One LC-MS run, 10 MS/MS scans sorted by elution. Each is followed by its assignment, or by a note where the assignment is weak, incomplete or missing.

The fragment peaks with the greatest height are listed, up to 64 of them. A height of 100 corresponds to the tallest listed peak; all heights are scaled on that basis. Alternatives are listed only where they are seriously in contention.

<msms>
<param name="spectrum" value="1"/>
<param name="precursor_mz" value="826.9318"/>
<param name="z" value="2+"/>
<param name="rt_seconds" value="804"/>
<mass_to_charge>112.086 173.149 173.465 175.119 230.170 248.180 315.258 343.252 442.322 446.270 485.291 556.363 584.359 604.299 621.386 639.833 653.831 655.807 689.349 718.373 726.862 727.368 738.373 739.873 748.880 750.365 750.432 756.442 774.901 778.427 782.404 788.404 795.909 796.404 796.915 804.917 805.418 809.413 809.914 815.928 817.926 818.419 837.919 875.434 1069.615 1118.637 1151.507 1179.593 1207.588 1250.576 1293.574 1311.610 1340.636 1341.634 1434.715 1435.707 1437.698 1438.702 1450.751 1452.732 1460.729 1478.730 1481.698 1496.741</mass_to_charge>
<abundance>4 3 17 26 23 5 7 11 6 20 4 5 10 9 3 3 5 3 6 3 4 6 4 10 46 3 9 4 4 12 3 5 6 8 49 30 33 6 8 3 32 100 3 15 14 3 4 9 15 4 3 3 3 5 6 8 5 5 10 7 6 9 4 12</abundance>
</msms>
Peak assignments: 175.119 -> y1 | 446.270 -> y4 | 738.373 -> y6 | 875.434 -> y7 | 655.807 -> y11^2 | 343.252 -> b1 | 442.322 -> b2 | 778.427 -> b5 | 1207.588 -> b8 | 604.299 -> b8^2 | 653.831 -> b9^2 | 689.349 -> b10^2 | 1478.730 -> b11 | 739.873 -> b11^2 | 1293.574 -> y11-NH3 | 1460.729 -> b11-H2O | 315.258 -> a1 | 750.432 -> a5 | 1179.593 -> a8 | 1450.751 -> a11 | 817.926 -> precursor-H2O^2 | 818.419 -> precursor-NH3^2 | 112.086 -> imm. R-NH3 | 230.170 -> whole tag
Best hit: (+229.16)-IVGQEHYEVATR, carrying a sodium ion in place of a proton (+21.982 Da) at an undetermined site
Confidence in the match: 0.90
Other contenders: none in contention

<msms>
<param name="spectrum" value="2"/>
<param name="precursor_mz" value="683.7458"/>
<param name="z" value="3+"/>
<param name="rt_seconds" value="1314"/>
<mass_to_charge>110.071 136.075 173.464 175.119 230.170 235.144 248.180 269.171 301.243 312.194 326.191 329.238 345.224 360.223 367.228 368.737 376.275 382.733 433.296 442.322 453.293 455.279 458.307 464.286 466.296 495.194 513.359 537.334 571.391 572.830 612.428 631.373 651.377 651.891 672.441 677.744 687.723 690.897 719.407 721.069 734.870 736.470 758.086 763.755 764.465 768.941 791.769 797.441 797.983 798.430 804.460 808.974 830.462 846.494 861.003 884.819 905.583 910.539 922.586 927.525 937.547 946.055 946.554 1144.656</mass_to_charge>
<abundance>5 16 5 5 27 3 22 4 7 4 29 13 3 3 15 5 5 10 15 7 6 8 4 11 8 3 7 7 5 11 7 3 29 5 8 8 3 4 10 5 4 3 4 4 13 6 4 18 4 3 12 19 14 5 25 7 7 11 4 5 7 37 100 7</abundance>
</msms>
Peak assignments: 376.275 -> y1 | 433.296 -> y2 | 905.583 -> y4 | 453.293 -> y4^2 | 690.897 -> y9^2 | 719.407 -> y10^2 | 768.941 -> y11^2 | 804.460 -> y12^2 | 861.003 -> y13^2 | 329.238 -> b1 | 442.322 -> b2 | 513.359 -> b3 | 612.428 -> b4 | 1144.656 -> b10 | 808.974 -> b12^2 | 301.243 -> a1 | 677.744 -> precursor-H2O^3 | 230.170 -> whole tag
Best hit: (+229.16)-VLAVGPGALDK(+229.16)DGK(+229.16) and a sodium ion in place of a proton (+21.982 Da), position not fixed by the fragments
Confidence in the match: 0.90
Other contenders: none in contention

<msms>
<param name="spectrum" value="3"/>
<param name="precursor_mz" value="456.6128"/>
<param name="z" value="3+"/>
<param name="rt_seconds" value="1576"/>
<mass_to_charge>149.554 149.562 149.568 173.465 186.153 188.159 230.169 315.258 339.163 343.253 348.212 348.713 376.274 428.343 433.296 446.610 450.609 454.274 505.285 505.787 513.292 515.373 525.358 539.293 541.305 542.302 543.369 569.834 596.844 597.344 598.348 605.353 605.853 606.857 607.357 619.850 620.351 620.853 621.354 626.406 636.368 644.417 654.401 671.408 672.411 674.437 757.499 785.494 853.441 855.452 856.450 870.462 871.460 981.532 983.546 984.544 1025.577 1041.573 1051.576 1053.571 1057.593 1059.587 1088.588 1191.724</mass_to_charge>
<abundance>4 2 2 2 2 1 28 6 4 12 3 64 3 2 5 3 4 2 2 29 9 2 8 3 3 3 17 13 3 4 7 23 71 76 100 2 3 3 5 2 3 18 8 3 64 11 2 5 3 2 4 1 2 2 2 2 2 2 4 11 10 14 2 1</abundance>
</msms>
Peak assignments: no assignments
Best hit: none found

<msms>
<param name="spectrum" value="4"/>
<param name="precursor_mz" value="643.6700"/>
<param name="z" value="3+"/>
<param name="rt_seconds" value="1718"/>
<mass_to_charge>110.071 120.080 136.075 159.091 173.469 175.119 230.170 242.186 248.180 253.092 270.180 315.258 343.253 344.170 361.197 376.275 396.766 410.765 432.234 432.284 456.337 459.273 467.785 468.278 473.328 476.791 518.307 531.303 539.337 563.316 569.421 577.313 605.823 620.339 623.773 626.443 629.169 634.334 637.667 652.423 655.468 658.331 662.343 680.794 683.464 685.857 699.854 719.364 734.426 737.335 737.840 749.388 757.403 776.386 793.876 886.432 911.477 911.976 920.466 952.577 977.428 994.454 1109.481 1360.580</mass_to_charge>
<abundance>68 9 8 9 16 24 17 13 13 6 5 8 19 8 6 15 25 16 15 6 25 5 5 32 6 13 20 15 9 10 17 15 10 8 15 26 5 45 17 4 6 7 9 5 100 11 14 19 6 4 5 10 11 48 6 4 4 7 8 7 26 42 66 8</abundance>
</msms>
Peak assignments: 175.119 -> y1 | 361.197 -> y2 | 432.234 -> y3 | 531.303 -> y4 | 662.343 -> y5 | 719.364 -> y6 | 776.386 -> y7 | 994.454 -> y8 | 1109.481 -> y9 | 623.773 -> y10^2 | 1360.580 -> y12 | 680.794 -> y12^2 | 737.335 -> y13^2 | 793.876 -> y14^2 | 343.253 -> b1 | 456.337 -> b2 | 569.421 -> b3 | 626.443 -> b4 | 683.464 -> b5 | 410.765 -> b6^2 | 468.278 -> b7^2 | 577.313 -> b8^2 | 605.823 -> b9^2 | 634.334 -> b10^2 | 699.854 -> b11^2 | 749.388 -> b12^2 | 344.170 -> y2-NH3 | 977.428 -> y8-NH3 | 459.273 -> b7-H2O^2 | 315.258 -> a1 | 655.468 -> a5 | 637.667 -> precursor-H2O^3 | 253.092 -> internal HD | 110.071 -> imm. H | 159.091 -> imm. W | 230.170 -> whole tag | 737.840 -> y13^2 isotope
Best hit: (+229.16)-IILGGHDW(+31.99)GGMVAWR
Confidence in the match: 0.90
Other contenders: none in contention
Mods: a TMT 6/10/11-plex tag on the N-terminus and dioxidation on W8 | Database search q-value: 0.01

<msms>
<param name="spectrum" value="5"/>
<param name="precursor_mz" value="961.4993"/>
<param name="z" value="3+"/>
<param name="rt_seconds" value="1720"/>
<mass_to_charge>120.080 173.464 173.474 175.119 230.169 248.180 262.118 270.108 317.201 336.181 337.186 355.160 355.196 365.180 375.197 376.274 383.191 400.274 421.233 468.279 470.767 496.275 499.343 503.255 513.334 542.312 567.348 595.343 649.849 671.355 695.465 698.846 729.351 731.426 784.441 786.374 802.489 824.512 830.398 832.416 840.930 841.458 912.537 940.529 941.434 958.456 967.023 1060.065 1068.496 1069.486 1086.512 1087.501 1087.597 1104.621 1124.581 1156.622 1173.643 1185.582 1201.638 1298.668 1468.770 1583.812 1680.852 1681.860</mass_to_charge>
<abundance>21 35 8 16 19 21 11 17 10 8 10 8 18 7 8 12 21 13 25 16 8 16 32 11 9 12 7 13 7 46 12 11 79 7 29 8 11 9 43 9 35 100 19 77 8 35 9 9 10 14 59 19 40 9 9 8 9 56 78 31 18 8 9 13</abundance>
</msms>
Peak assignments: 175.119 -> y1 | 375.197 -> y3 | 503.255 -> y4 | 729.351 -> y6 | 365.180 -> y6^2 | 830.398 -> y7 | 958.456 -> y8 | 1086.512 -> y9 | 1185.582 -> y10 | 1298.668 -> y11 | 1468.770 -> y13 | 1680.852 -> y15 | 840.930 -> y15^2 | 317.201 -> b1 | 542.312 -> b3 | 671.355 -> b4 | 784.441 -> b5 | 841.458 -> b6 | 940.529 -> b7 | 1087.597 -> b8 | 1201.638 -> b9 | 1583.812 -> b13 | 941.434 -> y8-NH3 | 1068.496 -> y9-H2O | 1069.486 -> y9-NH3 | 832.416 -> y15-NH3^2 | 912.537 -> a7 | 1173.643 -> a9 | 262.118 -> internal FN | 270.108 -> internal PN(+0.98)G | 355.160 -> internal PQE | 383.191 -> internal PN(+0.98)GL | 496.275 -> internal PN(+0.98)GLL | 595.343 -> internal PN(+0.98)GLLV | 120.080 -> imm. F | 230.169 -> whole tag | 1681.860 -> y15 isotope
Best hit: (+229.16)-SPQELGVFNPN(+0.98)GLLVQQTPEQAER picked at isotope +1
Confidence in the match: 0.90
Other contenders: none in contention
Mods: a TMT 6/10/11-plex tag on the N-terminus and deamidation on N11

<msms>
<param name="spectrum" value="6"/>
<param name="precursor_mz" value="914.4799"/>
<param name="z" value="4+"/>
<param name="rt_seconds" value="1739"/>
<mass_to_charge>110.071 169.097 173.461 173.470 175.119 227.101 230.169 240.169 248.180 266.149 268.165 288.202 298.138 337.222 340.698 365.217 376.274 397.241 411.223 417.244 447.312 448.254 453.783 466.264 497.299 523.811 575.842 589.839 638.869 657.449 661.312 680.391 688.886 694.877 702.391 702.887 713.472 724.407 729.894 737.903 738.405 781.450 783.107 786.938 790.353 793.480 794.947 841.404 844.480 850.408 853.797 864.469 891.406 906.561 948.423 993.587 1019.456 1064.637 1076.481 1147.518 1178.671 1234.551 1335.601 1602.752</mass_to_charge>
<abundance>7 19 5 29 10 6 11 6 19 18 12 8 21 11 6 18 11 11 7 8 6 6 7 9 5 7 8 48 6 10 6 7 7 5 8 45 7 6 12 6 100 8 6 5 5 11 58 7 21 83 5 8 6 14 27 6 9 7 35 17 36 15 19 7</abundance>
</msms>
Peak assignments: 175.119 -> y1 | 288.202 -> y2 | 417.244 -> y3 | 661.312 -> y5 | 790.353 -> y6 | 891.406 -> y7 | 948.423 -> y8 | 1019.456 -> y9 | 1076.481 -> y10 | 1147.518 -> y11 | 1234.551 -> y12 | 1335.601 -> y13 | 1602.752 -> y16 | 850.408 -> y17^2 | 680.391 -> b4 | 340.698 -> b4^2 | 793.480 -> b5 | 397.241 -> b5^2 | 906.561 -> b6 | 453.783 -> b6^2 | 993.587 -> b7 | 497.299 -> b7^2 | 1064.637 -> b8 | 1178.671 -> b9 | 589.839 -> b9^2 | 702.887 -> b11^2 | 738.405 -> b12^2 | 794.947 -> b13^2 | 844.480 -> b14^2 | 841.404 -> y17-H2O^2 | 523.811 -> b8-H2O^2 | 729.894 -> b12-NH3^2 | 169.097 -> internal PA | 227.101 -> internal PE | 266.149 -> internal PPA | 268.165 -> internal VPA | 298.138 -> internal PEA | 365.217 -> internal PAVP | 411.223 -> internal PEAI | 466.264 -> internal PPAVT | 110.071 -> imm. H | 230.169 -> whole tag
Best hit: (+229.16)-LAEHLISANPEAIVPAVPPAVTSAGAGTEEDELR picked at isotope +1
Confidence in the match: 0.90
Other contenders: none in contention
Mods: a TMT 6/10/11-plex tag on the N-terminus | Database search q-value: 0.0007

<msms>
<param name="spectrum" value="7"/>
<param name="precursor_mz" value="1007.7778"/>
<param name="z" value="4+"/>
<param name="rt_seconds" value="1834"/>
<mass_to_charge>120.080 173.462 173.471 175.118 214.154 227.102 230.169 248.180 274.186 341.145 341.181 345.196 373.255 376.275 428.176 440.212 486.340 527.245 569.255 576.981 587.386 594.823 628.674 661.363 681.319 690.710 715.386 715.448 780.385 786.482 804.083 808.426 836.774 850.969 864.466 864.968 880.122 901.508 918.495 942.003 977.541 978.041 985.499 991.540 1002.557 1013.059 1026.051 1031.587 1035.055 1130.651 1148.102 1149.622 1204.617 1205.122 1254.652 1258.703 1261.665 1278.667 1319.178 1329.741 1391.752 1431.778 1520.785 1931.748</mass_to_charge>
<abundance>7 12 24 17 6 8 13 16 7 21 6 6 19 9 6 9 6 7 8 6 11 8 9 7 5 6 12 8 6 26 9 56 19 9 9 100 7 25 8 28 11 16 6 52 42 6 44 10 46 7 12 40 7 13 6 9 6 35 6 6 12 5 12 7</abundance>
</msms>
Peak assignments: 175.118 -> y1 | 274.186 -> y2 | 373.255 -> y3 | 486.340 -> y4 | 587.386 -> y5 | 715.448 -> y6 | 786.482 -> y7 | 901.508 -> y8 | 1002.557 -> y9 | 1149.622 -> y10 | 1278.667 -> y11 | 1391.752 -> y12 | 1520.785 -> y13 | 345.196 -> b1 | 594.823 -> b5^2 | 808.426 -> b9^2 | 864.968 -> b10^2 | 576.981 -> b10^3 | 942.003 -> b12^2 | 991.540 -> b13^2 | 661.363 -> b13^3 | 1035.055 -> b14^2 | 1148.102 -> b16^2 | 1205.122 -> b17^2 | 1254.652 -> b18^2 | 836.774 -> b18^3 | 1319.178 -> b19^2 | 977.541 -> b4-NH3 | 1026.051 -> b14-H2O^2 | 227.102 -> internal PE | 341.145 -> internal PEN | 341.181 -> internal PGVS | 428.176 -> internal SPEN | 440.212 -> internal PENV | 569.255 -> internal PENVE | 120.080 -> imm. F | 230.169 -> whole tag
Best hit: (+229.16)-DK(+229.16)EYH(+57.02)LQGELPGVSPENVEIEFTDAQTIVVR
Confidence in the match: 0.55
Other contenders: (+229.16)-DK(+229.16)E(+57.02)YHLQGELPGVSPENVEIEFTDAQTIVVR, probability 0.15

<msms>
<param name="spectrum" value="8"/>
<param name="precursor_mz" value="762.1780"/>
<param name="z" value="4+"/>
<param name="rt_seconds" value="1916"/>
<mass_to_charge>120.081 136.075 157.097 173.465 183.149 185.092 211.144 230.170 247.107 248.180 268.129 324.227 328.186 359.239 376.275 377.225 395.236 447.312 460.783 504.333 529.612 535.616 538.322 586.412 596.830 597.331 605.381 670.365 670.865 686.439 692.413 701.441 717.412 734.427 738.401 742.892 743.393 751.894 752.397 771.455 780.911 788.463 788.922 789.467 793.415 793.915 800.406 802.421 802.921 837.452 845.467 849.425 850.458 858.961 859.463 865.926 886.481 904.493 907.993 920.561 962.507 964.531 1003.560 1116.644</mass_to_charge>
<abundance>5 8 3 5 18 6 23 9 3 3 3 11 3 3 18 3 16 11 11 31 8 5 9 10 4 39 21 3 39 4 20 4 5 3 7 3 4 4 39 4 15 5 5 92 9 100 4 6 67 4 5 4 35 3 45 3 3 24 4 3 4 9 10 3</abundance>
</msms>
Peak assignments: 376.275 -> y1 | 447.312 -> y2 | 504.333 -> y3 | 605.381 -> y4 | 692.413 -> y5 | 789.467 -> y6 | 395.236 -> y6^2 | 904.493 -> y7 | 1003.560 -> y8 | 1116.644 -> y9 | 920.561 -> b4 | 460.783 -> b4^2 | 597.331 -> b7^2 | 670.865 -> b8^2 | 752.397 -> b9^2 | 802.921 -> b10^2 | 859.463 -> b11^2 | 907.993 -> b12^2 | 964.531 -> b13^2 | 771.455 -> y6-H2O | 886.481 -> y7-H2O | 359.239 -> b2-NH3^2 | 743.393 -> b9-H2O^2 | 793.915 -> b10-H2O^2 | 850.458 -> b11-H2O^2 | 157.097 -> internal PS-CO | 183.149 -> internal LP-CO | 185.092 -> internal PS | 211.144 -> internal LP | 324.227 -> internal LPI | 328.186 -> internal IVD | 538.322 -> internal PIIVD | 120.081 -> imm. F | 136.075 -> imm. Y | 230.170 -> whole tag
Best hit: (+229.16)-K(+229.16)FADGTDFYTLPIIVDPSTGAK(+229.16) picked at isotope +2
Confidence in the match: 0.99
Other contenders: none in contention
Mods: a TMT 6/10/11-plex tag on the N-terminus, a TMT 6/10/11-plex tag on K1 and a TMT 6/10/11-plex tag on K22 | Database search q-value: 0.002

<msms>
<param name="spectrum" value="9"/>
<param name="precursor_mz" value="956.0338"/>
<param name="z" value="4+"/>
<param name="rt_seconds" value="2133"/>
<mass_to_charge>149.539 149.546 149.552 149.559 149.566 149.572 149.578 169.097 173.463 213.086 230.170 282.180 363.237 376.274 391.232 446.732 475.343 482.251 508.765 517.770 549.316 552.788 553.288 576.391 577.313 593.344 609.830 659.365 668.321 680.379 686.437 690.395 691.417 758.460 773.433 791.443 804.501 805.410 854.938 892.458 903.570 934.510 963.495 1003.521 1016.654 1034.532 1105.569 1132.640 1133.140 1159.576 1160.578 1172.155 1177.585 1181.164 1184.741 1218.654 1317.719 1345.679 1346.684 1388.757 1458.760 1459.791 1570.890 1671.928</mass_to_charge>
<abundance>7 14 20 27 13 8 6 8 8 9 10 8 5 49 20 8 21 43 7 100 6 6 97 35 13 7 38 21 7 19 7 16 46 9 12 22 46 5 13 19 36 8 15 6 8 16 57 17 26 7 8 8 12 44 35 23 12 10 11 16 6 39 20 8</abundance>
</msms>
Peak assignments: 376.274 -> y1 | 475.343 -> y2 | 576.391 -> y3 | 691.417 -> y4 | 804.501 -> y5 | 903.570 -> y6 | 1016.654 -> y7 | 1184.741 -> y9 | 1570.890 -> y13 | 1671.928 -> y14 | 1132.640 -> y19^2 | 1181.164 -> y20^2 | 593.344 -> b3 | 680.379 -> b4 | 892.458 -> b6 | 963.495 -> b7 | 1034.532 -> b8 | 1105.569 -> b9 | 1218.654 -> b10 | 1317.719 -> b11 | 1388.757 -> b12 | 1459.791 -> b13 | 1172.155 -> y20-H2O^2 | 169.097 -> internal AP | 213.086 -> internal PD | 282.180 -> internal PAI | 391.232 -> internal PPPV | 577.313 -> internal PPPVW | 690.395 -> internal PPPVWL | 230.170 -> whole tag | 1133.140 -> y19^2 isotope
Best hit: (+229.16)-LYSSPDAAALVAAPPPVWLTPDSSPAIVLDTVK(+229.16) picked at isotope +1
Confidence in the match: 0.99
Other contenders: none in contention
Mods: a TMT 6/10/11-plex tag on the N-terminus and a TMT 6/10/11-plex tag on K33 | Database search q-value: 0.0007

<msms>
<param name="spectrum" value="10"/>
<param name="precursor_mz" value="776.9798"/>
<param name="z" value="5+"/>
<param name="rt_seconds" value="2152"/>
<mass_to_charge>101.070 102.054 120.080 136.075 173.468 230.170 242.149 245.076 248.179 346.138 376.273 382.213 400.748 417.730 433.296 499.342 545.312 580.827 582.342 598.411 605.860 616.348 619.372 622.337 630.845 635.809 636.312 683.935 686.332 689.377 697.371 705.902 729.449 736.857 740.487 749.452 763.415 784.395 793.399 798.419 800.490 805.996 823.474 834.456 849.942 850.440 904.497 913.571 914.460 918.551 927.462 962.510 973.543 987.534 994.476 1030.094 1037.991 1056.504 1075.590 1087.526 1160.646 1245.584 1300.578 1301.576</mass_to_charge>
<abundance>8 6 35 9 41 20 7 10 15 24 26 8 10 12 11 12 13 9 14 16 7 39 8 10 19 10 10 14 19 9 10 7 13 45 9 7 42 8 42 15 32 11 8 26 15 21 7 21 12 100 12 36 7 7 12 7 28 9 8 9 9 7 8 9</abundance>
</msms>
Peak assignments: 635.809 -> y11^2 | 686.332 -> y12^2 | 736.857 -> y13^2 | 793.399 -> y14^2 | 849.942 -> y15^2 | 914.460 -> y16^2 | 994.476 -> y17^2 | 1037.991 -> y18^2 | 1087.526 -> y19^2 | 545.312 -> b3 | 616.348 -> b4 | 763.415 -> b5 | 834.456 -> b6 | 962.510 -> b7 | 1075.590 -> b8 | 784.395 -> y14-H2O^2 | 101.070 -> imm. Q | 102.054 -> imm. E | 120.080 -> imm. F | 230.170 -> whole tag | 636.312 -> y11^2 isotope | 850.440 -> y15^2 isotope
Best hit: (+229.16)-TDVAFAQLQGMADEVSC(+57.02)ELLTTGNEEANVERPR picked at isotope +1
Confidence in the match: 0.90
Other contenders: none in contention
Mods: a TMT 6/10/11-plex tag on the N-terminus and carbamidomethylation on C17 | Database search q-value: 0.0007

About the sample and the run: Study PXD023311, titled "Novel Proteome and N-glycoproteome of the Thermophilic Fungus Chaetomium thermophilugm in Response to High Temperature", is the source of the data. Organism: Thermochaetoides thermophila. Sample conditions: strain: CGMCC 3.17990; material: mycelium; medium: CCM medium; time: 3 days growth; temperature: 30, 50 and 55 °C mixed in one TMT set; fraction: 13. Proteolysis was carried out with trypsin. Instrument: Q Exactive Plus; fragmentation: HCD.